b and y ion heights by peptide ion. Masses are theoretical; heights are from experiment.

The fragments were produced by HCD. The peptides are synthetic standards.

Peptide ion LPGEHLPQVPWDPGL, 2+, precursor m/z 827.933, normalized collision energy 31
```
189.123: 531 <y2>
211.144: 168 <b2>
268.166: 154 <b3>
286.176: 10000 <y3>
397.208: 151 <b4>
401.203: 1842 <y4>
436.735: 309 <b8 2+>
534.267: 2289 <b5>
647.351: 4580 <b6>
684.335: 1843 <y6>
685.349: 615 <b12 2+>
744.404: 173 <b7>
762.386: 182 <b14 2+>
783.404: 170 <y7>
872.462: 1209 <b8>
971.531: 4683 <b9>
1254.663: 497 <b11>
1369.690: 1876 <b12>
```

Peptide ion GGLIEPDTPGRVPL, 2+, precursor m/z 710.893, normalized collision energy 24
```
228.134: 1649 <b3>
229.155: 2231 <y2>
328.223: 215 <y3>
341.218: 1488 <b4>
470.261: 2727 <b5>
476.267: 1603 <y9 2+>
540.788: 536 <y10 2+>
547.285: 72 <b11 2+>
567.314: 109 <b6>
596.820: 309 <b12 2+>
597.330: 443 <y11 2+>
638.398: 1545 <y6>
645.346: 206 <b13 2+>
653.872: 76 <y12 2+>
739.446: 669 <y7>
783.388: 486 <b8>
854.473: 240 <y8>
951.526: 10000 <y9>
1080.568: 2422 <y10>
1093.564: 216 <b11>
1192.632: 1416 <b12>
1193.652: 839 <y11>
```

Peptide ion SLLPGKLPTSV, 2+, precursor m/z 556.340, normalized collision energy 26
```
118.086: 80 <y1>
201.123: 5640 <b2>
205.118: 339 <y2>
306.166: 22 <y3>
314.207: 1960 <b3>
399.740: 6406 <y8 2+>
403.219: 721 <y4>
411.260: 49 <b4>
454.284: 21 <b9 2+>
456.282: 2263 <y9 2+>
497.800: 53 <b10 2+>
516.303: 198 <y5>
596.377: 16 <b6>
644.398: 91 <y6>
701.419: 446 <y7>
709.461: 112 <b7>
798.472: 10000 <y8>
907.561: 121 <b9>
911.556: 562 <y9>
994.593: 39 <b10>
```

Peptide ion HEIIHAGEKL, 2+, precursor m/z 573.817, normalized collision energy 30
```
132.102: 1913 <y1>
260.197: 3879 <y2>
267.109: 5176 <b2>
380.193: 3884 <b3>
444.222: 3457 <b8 2+>
508.270: 10000 <b9 2+>
767.441: 2192 <y7>
880.525: 5488 <y8>
887.437: 5396 <b8>
1009.568: 3564 <y9>
```

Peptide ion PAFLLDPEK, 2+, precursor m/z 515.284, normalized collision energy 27
```
147.113: 4539 <y1>
169.097: 8145 <b2>
316.166: 2832 <b3>
373.208: 9771 <y3>
429.250: 2825 <b4>
488.235: 2920 <y4>
601.319: 3223 <y5>
657.361: 3457 <b6>
861.472: 10000 <y7>
932.509: 4187 <y8>
```

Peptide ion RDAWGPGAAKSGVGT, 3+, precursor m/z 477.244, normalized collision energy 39
```
120.066: 3660 <y1>
177.087: 1635 <y2>
265.130: 192 <b4 2+>
272.135: 2717 <b2>
276.155: 85 <y3>
293.640: 162 <b5 2+>
343.172: 2932 <b3>
370.677: 212 <b7 2+>
406.196: 125 <b8 2+>
420.209: 262 <y5>
422.730: 557 <y10 2+>
529.252: 2385 <b4>
548.304: 1183 <y6>
577.789: 179 <b12 2+>
586.273: 10000 <b5>
619.341: 986 <y7>
627.323: 62 <b13 2+>
683.326: 110 <b6>
690.378: 445 <y8>
740.347: 1681 <b7>
747.400: 1190 <y9>
811.385: 624 <b8>
844.452: 118 <y10>
882.422: 775 <b9>
901.474: 106 <y11>
1010.517: 80 <b10>
```

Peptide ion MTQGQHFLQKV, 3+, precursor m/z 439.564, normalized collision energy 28
```
118.086: 1196 <y1>
233.095: 3521 <b2>
246.181: 8345 <y2>
317.700: 262 <y5 2+>
342.150: 283 <b6 2+>
374.240: 1638 <y3>
386.229: 1525 <y6 2+>
478.769: 4839 <y8 2+>
487.324: 2249 <y4>
542.799: 1488 <y9 2+>
593.322: 10000 <y10 2+>
600.303: 579 <b10 2+>
634.392: 2603 <y5>
683.293: 369 <b6>
771.451: 2178 <y6>
899.510: 335 <y7>
943.445: 434 <b8>
956.531: 3787 <y8>
```